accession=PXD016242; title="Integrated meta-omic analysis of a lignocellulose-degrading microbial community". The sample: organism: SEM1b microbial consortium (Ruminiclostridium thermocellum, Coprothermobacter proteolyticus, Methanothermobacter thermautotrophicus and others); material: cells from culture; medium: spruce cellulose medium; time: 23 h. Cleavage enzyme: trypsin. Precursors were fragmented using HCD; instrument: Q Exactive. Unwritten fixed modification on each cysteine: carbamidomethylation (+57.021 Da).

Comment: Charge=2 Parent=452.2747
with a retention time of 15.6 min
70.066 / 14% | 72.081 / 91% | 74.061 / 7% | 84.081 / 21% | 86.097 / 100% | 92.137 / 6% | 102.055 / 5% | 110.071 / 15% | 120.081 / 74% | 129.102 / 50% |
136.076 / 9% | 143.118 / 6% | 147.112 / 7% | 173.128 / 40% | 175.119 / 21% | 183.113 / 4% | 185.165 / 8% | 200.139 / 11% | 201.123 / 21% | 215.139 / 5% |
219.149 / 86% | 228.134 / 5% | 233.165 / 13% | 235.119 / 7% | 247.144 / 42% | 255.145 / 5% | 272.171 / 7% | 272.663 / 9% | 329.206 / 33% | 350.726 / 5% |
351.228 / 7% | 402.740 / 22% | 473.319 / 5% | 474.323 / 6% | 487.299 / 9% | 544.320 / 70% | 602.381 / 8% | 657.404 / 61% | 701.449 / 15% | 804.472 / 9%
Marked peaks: 175.119 = y1; 272.171 = y2; 487.299 = y4; 544.320 = y5; 272.663 = y5²⁺; 657.404 = y6; 329.206 = y6²⁺; 804.472 = y7; 402.740 = y7²⁺; 247.144 = b2; 255.145 = y2-NH3; 219.149 = a2; 70.066 = imm. P; 72.081 = imm. V; 84.081 = imm. K-NH3; 86.097 = imm. L/I; 120.081 = imm. F
Leading candidate: VFLGSKPR
Probability correct: 0.99
Alternative assignments: none found
Theoretical neutral mass: 902.5338 Da
Mass error: +1.2 ppm
Explained intensity: 72%
From protein: glutamate synthase (NADPH) (Cthe_0198, A3DBW0)
Taxon: Acetivibrio thermocellus
Order not fixed by the main ion series: S5-K6